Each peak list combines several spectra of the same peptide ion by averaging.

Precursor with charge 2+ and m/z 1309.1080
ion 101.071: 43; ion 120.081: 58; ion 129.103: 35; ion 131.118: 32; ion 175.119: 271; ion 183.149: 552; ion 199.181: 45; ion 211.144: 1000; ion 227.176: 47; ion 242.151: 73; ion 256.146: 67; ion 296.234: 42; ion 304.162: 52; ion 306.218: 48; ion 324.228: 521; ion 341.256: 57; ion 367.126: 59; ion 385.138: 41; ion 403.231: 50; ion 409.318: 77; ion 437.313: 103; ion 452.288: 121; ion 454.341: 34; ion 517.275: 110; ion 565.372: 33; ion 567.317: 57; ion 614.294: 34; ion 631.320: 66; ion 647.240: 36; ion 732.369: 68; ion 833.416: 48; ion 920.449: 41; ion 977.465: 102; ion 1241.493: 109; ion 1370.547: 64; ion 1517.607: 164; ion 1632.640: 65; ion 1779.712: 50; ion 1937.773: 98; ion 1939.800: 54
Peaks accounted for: 175.12 [y1 +R] | 304.16 [y2 +E] | 403.23 [y3 +V] | 517.28 [y4 +N] | 631.32 [y5 +N] | 732.37 [y6 +T] | 833.42 [y7 +T] | 920.45 [y8 +S] | 977.47 [y9 +G] | 211.14 [b2 +IP] | 324.23 [b3 +L] | 437.31 [b4 +L] | 565.37 [b5 +Q] | 614.29 [y5-NH3] | 306.22 [b3-H2O] | 183.15 [a2] | 296.23 [a3] | 409.32 [a4] | 199.18 [int(LL-CO)] | 227.18 [int(LL)] | 242.15 [int(LQ)] | 452.29 [int(PLLQ)] | 101.07 [imm. Q] | 120.08 [imm. F]
Peptide matches:
- IPLLQNGTFDFEC(hex)GSTTNNVER (99%)
Monoisotopic mass: 2616.2014 Da; Matched intensity: 78%; Residues the ladder does not order: I1-P2, N6-C13

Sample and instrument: This one is from Escherichia coli. Precursor fragmentation: HCD.